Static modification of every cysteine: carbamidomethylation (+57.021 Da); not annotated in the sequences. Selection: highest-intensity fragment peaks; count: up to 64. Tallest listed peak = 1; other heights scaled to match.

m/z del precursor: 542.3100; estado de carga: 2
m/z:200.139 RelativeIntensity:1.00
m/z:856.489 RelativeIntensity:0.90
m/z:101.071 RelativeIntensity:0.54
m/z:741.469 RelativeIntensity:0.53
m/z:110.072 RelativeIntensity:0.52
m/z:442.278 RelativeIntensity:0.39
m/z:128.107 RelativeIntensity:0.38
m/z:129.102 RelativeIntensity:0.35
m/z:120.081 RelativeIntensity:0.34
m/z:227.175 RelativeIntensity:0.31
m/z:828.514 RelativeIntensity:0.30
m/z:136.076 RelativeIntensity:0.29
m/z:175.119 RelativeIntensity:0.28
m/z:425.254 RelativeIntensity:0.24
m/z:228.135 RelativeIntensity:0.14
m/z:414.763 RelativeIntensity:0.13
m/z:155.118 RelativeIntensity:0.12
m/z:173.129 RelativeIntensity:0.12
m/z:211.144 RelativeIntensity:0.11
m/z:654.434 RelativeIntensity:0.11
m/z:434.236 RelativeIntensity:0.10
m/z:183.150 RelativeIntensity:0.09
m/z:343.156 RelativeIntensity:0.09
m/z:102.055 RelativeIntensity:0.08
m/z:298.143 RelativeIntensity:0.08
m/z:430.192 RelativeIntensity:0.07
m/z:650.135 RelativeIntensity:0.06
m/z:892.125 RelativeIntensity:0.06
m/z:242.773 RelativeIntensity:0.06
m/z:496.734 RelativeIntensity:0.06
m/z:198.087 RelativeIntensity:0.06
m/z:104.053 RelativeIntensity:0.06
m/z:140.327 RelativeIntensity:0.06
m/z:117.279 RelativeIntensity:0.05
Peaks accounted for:
| m/z | ion |
|---|---|
| 175.119 | y1 |
| 654.434 | y6 |
| 741.469 | y7 |
| 856.489 | y8 |
| 228.135 | b2 |
| 343.156 | b3 |
| 430.192 | b4 |
| 200.139 | a2 |
| 101.071 | immonium Q |
Interpretation: VQDSLGPVLR
Estimated confidence: probable, 90%
Mods: none
Elemental formula: C47H82N14O15
Calculated monoisotopic mass: 1082.6084 Da
Explained intensity: 45%
Backbone bonds with an ion: 4 of 9
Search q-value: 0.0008
Measured neutral mass: 1082.605 Da
Residues whose order the peaks leave open: V1-Q2, L5-L9

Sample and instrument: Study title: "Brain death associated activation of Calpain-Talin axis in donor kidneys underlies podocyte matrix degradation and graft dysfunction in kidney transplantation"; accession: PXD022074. The biological material was derived from Homo sapiens. Experimental condition: run type: fraction series; material: kidney cortex biopsy, pooled; fraction: gel slice 13. Proteins were subjected to digestion with trypsin. Instrument | Q Exactive HF.